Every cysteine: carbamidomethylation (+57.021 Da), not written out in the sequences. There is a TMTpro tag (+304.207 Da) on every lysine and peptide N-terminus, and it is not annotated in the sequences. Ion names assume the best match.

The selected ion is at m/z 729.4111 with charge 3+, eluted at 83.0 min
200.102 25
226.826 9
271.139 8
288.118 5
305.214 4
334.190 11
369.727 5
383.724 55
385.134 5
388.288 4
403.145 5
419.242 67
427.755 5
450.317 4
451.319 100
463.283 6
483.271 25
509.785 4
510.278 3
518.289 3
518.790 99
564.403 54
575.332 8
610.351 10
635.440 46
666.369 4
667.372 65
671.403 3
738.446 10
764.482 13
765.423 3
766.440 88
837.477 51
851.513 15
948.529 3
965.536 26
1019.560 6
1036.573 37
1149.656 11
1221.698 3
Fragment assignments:
ion	m/z
y1 +K	451.319
y2 +I	564.403
y3 +A	635.440
y4 +E	764.482
y5 +S	851.513
y9	1221.698
b2 +GT	463.283
b3 +F	610.351
b4 +G	667.372
b5 +V	766.440
b6 +A	837.477
b7 +Q	965.536
b8 +A	1036.573
b9 +I	1149.656
a5	738.446
AQ internal	200.102
AQA internal	271.139
SEA internal	288.118
ADSE internal	403.145
cleaved tag	305.214
Hits:
  GTFGVAQAIADSEAIK 90%
Modifications: only the fixed ones; Monoisotopic mass: 2185.2240 Da; Explained intensity: 64%; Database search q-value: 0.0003; From protein: Phosphoglycerate kinase (pgk, P62410); Residues: 336-351; Taxon: Bdellovibrio bacteriovorus; Residues the ladder does not order: G1-T2, A10-D11

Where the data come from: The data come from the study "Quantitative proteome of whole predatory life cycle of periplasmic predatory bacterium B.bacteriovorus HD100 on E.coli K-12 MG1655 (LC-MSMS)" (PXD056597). This sample is of Bdellovibrio bacteriovorus HD100 origin. Conditions of this sample: strain: HD100 and K-12 MG1655; material: cell pellet; genotype: wild type; medium: Ca/HEPES buffer. Digestion enzyme: trypsin. Spectra from Orbitrap Fusion Lumos.